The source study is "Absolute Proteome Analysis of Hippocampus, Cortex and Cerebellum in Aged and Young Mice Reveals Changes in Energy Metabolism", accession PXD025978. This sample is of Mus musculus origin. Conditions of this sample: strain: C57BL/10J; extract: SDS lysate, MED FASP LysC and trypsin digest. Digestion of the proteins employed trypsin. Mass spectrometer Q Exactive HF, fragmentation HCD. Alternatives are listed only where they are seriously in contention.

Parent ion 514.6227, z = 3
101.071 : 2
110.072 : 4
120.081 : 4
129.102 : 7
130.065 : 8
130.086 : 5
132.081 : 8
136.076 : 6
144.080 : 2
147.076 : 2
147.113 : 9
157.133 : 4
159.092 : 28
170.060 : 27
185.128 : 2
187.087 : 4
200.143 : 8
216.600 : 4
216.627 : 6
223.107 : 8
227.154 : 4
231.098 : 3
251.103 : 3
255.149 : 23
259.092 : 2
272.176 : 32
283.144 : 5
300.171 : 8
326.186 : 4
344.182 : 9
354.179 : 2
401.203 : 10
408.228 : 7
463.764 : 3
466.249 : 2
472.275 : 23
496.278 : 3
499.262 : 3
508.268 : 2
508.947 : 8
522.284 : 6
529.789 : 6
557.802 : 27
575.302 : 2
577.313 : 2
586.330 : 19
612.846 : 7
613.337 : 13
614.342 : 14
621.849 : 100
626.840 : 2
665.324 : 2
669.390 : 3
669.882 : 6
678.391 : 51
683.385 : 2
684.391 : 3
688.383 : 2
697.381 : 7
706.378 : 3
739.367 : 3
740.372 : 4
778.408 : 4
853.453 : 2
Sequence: WLAIDANARREVK (0.99)
Elemental formula: C68H112N22O19
Theoretical neutral mass: 1540.8474 Da
Mass error: -0.7 ppm
Backbone bonds with an ion: 6 of 12
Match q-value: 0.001
Organism: Mus musculus
Peaks accounted for: y(1)-H2O at 129.102 | y(1)-NH3 at 130.086 | y(1) at 147.113 | int LA-CO at 157.133 | imm. W at 159.092 | int LA at 185.128 | a(2) at 272.176 | b(2) at 300.171 | y(8)-NH3++ at 463.764 | y(8)++ at 472.275 | parent-NH3+++ at 508.947 | y(9)++ at 529.789 | y(10)++ at 586.330 | y(11)-H2O++ at 612.846 | y(11)-NH3++ at 613.337 | y(11)++ at 621.849 | y(12)-H2O++ at 669.390 | y(12)-NH3++ at 669.882 | y(12)++ at 678.391